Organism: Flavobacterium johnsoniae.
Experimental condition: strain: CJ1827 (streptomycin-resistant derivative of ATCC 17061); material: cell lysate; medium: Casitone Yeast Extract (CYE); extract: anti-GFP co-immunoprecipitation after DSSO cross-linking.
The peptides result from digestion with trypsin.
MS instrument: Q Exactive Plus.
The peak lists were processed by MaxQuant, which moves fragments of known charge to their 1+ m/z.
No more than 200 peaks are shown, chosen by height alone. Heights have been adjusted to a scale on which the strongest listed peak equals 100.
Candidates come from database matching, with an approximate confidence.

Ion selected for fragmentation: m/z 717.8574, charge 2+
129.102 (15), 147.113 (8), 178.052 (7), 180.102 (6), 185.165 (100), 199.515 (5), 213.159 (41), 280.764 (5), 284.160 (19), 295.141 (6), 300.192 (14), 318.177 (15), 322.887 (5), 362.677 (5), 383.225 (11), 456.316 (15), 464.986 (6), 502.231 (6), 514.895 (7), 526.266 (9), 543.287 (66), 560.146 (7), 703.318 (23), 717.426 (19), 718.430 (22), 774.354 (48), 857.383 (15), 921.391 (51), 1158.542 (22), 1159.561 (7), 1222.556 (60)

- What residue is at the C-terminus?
  Lysine (K).

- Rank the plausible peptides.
  VISTLM(+15.99)AC(+57.02)PQGNK 99%

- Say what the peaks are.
  y1-H2O (129.10) | y1 (147.11) | a2 (185.17) | b2 (213.16) | b3 (300.19) | y3 (318.18) | b4-H2O (383.23) | y5-NH3 (526.27) | y5 (543.29) | y6 (703.32) | y7 (774.35) | y8 (921.39) | y11 (1222.56)